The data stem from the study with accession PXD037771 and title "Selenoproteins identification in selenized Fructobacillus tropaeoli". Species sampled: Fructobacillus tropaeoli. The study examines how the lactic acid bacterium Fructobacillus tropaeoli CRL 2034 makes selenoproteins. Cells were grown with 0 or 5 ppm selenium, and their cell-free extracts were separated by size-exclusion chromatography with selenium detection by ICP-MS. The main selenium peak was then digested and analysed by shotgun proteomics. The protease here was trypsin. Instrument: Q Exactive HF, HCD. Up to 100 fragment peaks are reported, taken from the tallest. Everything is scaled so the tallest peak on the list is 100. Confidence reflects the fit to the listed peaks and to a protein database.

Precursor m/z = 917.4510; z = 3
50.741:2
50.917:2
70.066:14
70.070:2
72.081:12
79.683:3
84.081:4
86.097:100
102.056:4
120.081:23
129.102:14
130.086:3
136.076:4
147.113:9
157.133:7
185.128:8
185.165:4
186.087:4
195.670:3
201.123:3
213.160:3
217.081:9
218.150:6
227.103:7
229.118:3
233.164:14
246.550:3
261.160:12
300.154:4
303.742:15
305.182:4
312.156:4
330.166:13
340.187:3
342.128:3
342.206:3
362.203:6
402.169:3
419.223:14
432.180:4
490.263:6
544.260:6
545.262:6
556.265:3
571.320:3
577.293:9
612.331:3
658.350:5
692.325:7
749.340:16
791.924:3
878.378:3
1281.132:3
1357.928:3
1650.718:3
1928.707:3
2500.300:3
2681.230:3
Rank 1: LADNTSKDPEISELFIVEGDSAGGSAK
Reliability: 0.90
Modified residues: none | Chemical formula: C117H188N30O46 | Calculated monoisotopic mass: 2749.3294 Da | Precursor error: +0.6 ppm | Share of listed intensity explained: 80% | Bonds covered: 12 of 26 | Protein: DNA gyrase subunit B (gyrB, A0A3F3H2H0) | Protein positions: 436-462 | Organism: Fructobacillus tropaeoli | Measured neutral mass: 2749.331 Da | Residues whose order the peaks leave open: L1-A2, N4-V17
Peak annotations: 86.097 = imm(L/I), 120.081 = imm(F), 749.340 = y(9), 129.102 = y(1)-18, 70.066 = imm(P), 419.223 = y(5), 233.164 = internal LF-28, 330.166 = internal EIS, 261.160 = internal LF, 72.081 = imm(V), 217.081 = internal SE, 147.113 = y(1), 577.293 = y(7), 185.128 = b(2), 227.103 = internal PE, 692.325 = y(8), 157.133 = a(2), 490.263 = y(6), 218.150 = y(2), 362.203 = y(4), 102.056 = imm(E), 185.165 = internal IV-28, 84.081 = imm(K-17), 305.182 = y(3), 186.087 = internal AGG, 300.154 = b(3), 312.156 = internal EIS-18, 340.187 = internal PEI, 229.118 = internal VE, 878.378 = y(10), 213.160 = internal IV, 342.128 = internal DPE, 201.123 = y(2)-17, 556.265 = internal PEISE, 130.086 = y(1)-17